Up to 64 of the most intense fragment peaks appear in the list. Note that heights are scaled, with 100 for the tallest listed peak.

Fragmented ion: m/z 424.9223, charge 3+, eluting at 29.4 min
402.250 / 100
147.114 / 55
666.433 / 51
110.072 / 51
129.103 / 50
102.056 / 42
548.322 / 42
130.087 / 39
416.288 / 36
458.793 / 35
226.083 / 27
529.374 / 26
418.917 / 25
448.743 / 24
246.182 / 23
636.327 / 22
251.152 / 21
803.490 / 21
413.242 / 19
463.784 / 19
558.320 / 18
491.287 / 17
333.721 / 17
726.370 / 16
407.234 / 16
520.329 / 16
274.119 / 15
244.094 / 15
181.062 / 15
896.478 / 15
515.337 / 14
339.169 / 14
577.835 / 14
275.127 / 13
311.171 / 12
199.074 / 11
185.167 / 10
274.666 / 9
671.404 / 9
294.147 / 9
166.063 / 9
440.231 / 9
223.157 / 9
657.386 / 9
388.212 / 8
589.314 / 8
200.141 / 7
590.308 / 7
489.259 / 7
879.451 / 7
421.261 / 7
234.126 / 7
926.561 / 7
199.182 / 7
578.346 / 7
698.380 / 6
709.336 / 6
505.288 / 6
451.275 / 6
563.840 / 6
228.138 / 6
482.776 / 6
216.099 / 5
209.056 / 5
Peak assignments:
102.056 → a1
110.072 → imm H
129.103 → y1-H2O
130.087 → y1-NH3
147.114 → y1
200.141 → NL-CO internal
216.099 → a2
223.157 → IH-CO internal
226.083 → b2-H2O
228.138 → NL internal
244.094 → b2
246.182 → y2
251.152 → IH internal
275.127 → HH internal
333.721 → y6^2+
339.169 → b3-H2O
388.212 → IHH internal
402.250 → y7^2+
416.288 → y4
418.917 → p-H2O^3+
421.261 → HIGI internal
448.743 → b8-H2O^2+
458.793 → y8^2+
505.288 → b9-H2O^2+
515.337 → y9^2+
529.374 → y5
563.840 → y10-NH3^2+
589.314 → b5-H2O
666.433 → y6
726.370 → b6-H2O
803.490 → y7
896.478 → b8-H2O
Putative IDs: {"ENLIHHIGIVK": "near certain"}
Elemental formula: C58H97N17O15
Calculated monoisotopic mass: 1271.7350 Da
Precursor error: +7.9 ppm
Matched intensity: 68%
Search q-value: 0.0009
Protein: Formate--tetrahydrofolate ligase (fhs, A0A1M6DXT7)
Location: 387-397
Observed mass: 1271.745 Da

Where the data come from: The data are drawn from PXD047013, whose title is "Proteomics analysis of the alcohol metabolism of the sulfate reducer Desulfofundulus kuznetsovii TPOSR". The sample is from Desulfofundulus sp. TPOSR. Enzyme: trypsin. Mass spectrometer Orbitrap Exploris 480, fragmentation HCD.